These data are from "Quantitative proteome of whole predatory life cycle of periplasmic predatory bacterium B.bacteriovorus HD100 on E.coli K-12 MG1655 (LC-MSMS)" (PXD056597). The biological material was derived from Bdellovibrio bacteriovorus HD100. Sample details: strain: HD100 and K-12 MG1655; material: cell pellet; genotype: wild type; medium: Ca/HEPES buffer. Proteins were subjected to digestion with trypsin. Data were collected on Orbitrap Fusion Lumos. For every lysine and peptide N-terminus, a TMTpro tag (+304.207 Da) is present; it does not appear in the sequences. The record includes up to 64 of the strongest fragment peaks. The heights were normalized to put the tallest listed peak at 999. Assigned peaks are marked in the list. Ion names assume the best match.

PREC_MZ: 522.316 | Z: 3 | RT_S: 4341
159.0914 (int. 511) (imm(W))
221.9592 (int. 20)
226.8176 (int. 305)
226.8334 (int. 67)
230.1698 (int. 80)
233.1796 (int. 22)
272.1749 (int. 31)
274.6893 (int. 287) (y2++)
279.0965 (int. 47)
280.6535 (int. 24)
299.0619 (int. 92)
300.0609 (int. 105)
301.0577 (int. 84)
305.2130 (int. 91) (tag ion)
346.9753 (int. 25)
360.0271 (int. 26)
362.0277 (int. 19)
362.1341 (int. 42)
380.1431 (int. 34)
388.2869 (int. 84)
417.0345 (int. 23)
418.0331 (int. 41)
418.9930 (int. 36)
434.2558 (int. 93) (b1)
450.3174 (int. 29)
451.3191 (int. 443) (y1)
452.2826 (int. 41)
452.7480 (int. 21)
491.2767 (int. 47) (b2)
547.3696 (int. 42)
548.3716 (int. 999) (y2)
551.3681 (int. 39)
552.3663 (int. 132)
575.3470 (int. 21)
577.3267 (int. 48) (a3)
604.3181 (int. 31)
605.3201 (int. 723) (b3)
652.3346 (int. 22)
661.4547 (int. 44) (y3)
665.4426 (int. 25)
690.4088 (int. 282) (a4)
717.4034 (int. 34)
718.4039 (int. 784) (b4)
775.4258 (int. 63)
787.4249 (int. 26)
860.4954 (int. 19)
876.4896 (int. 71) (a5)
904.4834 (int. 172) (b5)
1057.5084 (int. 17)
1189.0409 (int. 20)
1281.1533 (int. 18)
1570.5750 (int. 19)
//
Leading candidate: EGNIWIPK (99%)
Backbone bonds with an ion: 7 of 7 | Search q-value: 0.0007 | Organism: Bdellovibrio bacteriovorus